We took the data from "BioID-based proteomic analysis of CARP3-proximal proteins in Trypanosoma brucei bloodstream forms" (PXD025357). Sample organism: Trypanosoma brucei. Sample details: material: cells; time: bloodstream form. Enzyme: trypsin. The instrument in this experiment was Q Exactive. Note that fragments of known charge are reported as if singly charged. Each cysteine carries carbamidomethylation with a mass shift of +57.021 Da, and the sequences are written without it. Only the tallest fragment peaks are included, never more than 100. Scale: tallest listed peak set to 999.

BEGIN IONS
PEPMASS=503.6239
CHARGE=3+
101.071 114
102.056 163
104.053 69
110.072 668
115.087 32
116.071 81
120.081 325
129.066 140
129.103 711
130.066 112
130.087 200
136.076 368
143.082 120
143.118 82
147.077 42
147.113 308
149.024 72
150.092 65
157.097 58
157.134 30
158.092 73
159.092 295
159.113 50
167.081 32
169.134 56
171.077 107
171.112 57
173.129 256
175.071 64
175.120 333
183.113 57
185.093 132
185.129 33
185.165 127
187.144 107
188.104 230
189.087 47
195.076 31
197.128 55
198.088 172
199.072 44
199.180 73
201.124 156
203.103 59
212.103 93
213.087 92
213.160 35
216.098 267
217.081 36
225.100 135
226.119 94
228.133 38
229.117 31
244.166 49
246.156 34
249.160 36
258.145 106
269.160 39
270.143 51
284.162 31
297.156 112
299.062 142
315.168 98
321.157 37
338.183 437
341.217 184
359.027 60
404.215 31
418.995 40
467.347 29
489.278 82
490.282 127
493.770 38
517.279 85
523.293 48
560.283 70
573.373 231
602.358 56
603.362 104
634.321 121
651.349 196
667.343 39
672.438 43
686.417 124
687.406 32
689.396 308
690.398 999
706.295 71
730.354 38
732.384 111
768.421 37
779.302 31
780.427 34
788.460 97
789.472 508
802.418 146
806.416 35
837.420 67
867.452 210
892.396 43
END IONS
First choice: KPAPEQWVALNKK
Assignment confidence: 90%
Chemical formula: C70H113N19O18
Calculated monoisotopic mass: 1507.8511 Da
Error: -0.8 ppm
Bonds covered: 5 of 12
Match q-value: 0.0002
Protein: Dynein heavy chain, putative (Tb11.02.0760, Q386I6)
Protein positions: 1226-1238
Precursor neutral mass: 1507.850 Da
Order not fixed by the main ion series: K1-E5, A9-K12
Fragment ions: 101.071 -> immonium Q | 102.056 -> immonium E | 129.103 -> y1-H2O | 130.087 -> y1-NH3 | 147.113 -> y1 | 159.092 -> immonium W | 523.293 -> b5 | 573.373 -> y5 | 634.321 -> b6-NH3 | 651.349 -> b6 | 672.438 -> y6 | 837.420 -> b7